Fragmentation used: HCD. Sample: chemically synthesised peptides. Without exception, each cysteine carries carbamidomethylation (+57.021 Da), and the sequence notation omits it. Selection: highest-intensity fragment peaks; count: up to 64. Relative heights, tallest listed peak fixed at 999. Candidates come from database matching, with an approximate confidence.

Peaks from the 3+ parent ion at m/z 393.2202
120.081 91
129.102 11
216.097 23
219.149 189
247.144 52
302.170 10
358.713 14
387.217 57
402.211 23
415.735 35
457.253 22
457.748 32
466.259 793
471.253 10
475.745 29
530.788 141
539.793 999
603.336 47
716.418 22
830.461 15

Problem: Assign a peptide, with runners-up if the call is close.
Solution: VFTNLHYRK (high)

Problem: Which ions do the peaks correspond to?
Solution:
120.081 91 F immonium
129.102 11 y(1)-H2O
216.097 23 internal-TN
219.149 189 a(2)
247.144 52 b(2)
302.170 10 y(4)^2
358.713 14 y(5)^2
387.217 57 precursor-H2O^3
402.211 23 unassigned
415.735 35 y(6)^2
457.253 22 y(7)-H2O^2
457.748 32 y(7)-NH3^2
466.259 793 y(7)^2
471.253 10 unassigned
475.745 29 unassigned
530.788 141 y(8)-H2O^2
539.793 999 y(8)^2
603.336 47 y(4)
716.418 22 y(5)
830.461 15 y(6)

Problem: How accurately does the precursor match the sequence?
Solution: Theory gives m/z 393.2207; the error is then -1.4 ppm.

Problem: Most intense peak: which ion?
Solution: The ion y(8)^2 gives the peak at m/z 539.793; it corresponds to the last 8 residues (FTNLHYRK), charge 2+.

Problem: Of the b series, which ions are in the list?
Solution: b2.